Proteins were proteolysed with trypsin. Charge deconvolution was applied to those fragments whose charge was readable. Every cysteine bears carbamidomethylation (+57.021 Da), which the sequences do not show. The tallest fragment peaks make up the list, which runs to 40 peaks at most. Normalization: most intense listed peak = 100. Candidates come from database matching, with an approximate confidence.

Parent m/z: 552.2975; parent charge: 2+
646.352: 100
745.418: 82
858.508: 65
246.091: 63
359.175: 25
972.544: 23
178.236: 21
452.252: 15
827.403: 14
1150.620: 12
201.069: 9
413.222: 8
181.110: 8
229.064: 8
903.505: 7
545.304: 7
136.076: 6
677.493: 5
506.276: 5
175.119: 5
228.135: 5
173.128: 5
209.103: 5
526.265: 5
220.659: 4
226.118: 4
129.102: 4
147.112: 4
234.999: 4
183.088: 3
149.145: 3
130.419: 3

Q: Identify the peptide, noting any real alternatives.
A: MNLVTQIER
Confidence: near certain, 99%

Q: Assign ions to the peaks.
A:
y1 175.119
y4 545.304
y5 646.352
y6 745.418
y7 858.508
y8 972.544
b2 246.091
b3 359.175
b2-NH3 229.064
int NL 228.135

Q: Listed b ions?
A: b2 and b3.